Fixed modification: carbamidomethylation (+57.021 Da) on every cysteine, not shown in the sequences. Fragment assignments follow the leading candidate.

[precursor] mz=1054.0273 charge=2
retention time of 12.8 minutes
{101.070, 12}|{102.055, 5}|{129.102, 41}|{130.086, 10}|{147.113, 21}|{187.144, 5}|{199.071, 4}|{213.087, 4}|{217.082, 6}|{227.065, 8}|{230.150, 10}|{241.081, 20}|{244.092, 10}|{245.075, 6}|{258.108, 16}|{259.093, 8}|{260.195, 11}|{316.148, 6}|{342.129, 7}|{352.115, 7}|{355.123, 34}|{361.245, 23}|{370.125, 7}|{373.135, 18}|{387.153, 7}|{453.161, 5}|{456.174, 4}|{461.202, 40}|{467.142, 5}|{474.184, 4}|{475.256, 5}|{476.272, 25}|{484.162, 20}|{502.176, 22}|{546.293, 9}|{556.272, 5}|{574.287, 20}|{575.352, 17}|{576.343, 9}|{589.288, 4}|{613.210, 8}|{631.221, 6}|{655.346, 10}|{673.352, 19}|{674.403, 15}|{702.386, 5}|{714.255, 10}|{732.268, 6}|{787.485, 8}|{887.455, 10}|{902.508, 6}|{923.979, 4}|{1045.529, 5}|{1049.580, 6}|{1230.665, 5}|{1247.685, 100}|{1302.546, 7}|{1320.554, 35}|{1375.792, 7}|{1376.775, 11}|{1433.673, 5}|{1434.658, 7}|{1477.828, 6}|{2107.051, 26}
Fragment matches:
147.113,y1 +K
260.195,y2 +L
361.245,y3 +T
476.272,y4 +D
674.403,y6 +VV
787.485,y7 +I
902.508,y8 +D
1049.580,y9 +F
1247.685,y11 +PT
1375.792,y12 +K
245.075,b2 +ED
373.135,b3 +Q
502.176,b4 +E
631.221,b5 +E
732.268,b6 +T
1320.554,b11
129.102,y1-H2O
130.086,y1-NH3
1230.665,y11-NH3
227.065,b2-H2O
355.123,b3-H2O
484.162,b4-H2O
613.210,b5-H2O
714.255,b6-H2O
1302.546,b11-H2O
102.055,a1
217.082,a2
474.184,a4
1045.529,precursor-NH3 2+
2107.051,precursor
230.150,internal TK
241.081,internal EE-H2O
244.092,internal DQ
258.108,internal QE
259.093,internal EE
316.148,internal VDT
387.153,internal QEE
461.202,internal PTFD
475.256,internal FDIV
574.287,internal PTFDI
673.352,internal PTFDIV
101.070,immonium Q
Best match: EDQEETKPTFDIVVDTLK
ID confidence: confident
Alternative assignments: none
Modified residues: none
Calculated mass: 2106.0368 Da
Precursor error: +1.5 ppm
Cleavages seen: 14 of 17
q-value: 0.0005
Residues whose order the peaks leave open: E1-D2, P8-T9

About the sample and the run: The proteins underwent trypsin digestion. Instrument used: Orbitrap Fusion Lumos.